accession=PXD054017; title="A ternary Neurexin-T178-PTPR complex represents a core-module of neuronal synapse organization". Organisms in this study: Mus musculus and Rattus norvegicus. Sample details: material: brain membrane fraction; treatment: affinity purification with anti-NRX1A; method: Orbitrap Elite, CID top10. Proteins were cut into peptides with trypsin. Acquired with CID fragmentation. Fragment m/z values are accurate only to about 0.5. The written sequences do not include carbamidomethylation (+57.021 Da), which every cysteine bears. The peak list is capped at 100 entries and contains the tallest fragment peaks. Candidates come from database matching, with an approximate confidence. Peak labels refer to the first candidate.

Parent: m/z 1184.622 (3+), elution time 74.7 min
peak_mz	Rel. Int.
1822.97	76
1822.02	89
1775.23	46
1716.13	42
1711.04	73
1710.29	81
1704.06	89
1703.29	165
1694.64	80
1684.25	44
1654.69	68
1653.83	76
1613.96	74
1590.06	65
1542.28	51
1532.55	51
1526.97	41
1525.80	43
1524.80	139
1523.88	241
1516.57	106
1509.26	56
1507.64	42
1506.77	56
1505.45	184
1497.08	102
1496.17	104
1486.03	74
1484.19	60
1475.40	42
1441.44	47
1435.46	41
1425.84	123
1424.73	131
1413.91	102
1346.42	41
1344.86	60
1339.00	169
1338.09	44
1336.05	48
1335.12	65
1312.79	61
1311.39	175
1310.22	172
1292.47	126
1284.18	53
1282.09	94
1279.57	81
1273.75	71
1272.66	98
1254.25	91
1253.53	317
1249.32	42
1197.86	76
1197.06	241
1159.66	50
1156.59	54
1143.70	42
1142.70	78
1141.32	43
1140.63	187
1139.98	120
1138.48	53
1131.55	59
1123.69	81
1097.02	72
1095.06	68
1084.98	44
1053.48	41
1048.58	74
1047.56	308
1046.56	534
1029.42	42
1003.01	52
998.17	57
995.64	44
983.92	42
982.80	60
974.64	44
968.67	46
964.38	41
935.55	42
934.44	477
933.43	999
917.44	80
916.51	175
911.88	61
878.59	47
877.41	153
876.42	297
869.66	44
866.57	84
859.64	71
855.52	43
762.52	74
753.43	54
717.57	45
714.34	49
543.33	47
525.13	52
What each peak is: 543.33: b(6) | 753.43: b(8) | 855.52: b(17) 2+ | 866.57: b(9) | 876.42: y(7) | 877.41: y(7) iso1 | 933.43: y(8) | 934.44: y(8) iso1 | 995.64: b(10) | 1046.56: y(9) | 1123.69: b(11) | 1140.63: b(23) 2+ | 1159.66: y(10) | 1197.06: b(24) 2+ | 1253.53: b(25) 2+ | 1272.66: y(11) | 1273.75: y(11) iso1 | 1279.57: y(24) 2+ | 1310.22: b(26) 2+ | 1339.00: b(27) 2+ | 1424.73: b(14) | 1425.84: b(14) iso1 | 1505.45: y(28) 2+ | 1506.77: b(15)-NH3 | 1507.64: b(15)-NH3 iso1 | 1523.88: b(15) or b(30)-H2O 2+ | 1653.83: b(32) 2+ | 1703.29: b(33) 2+
Assignment: LAETGAPLLEQGMIVGQ[+0.9840]LSLADALIIGNCNNQVK, 0.60; alternatively LAETGAPLLEQ[+0.9840]GMIVGQLSLADALIIGNCNNQVK, 0.25
Precursor neutral mass: 3550.844 Da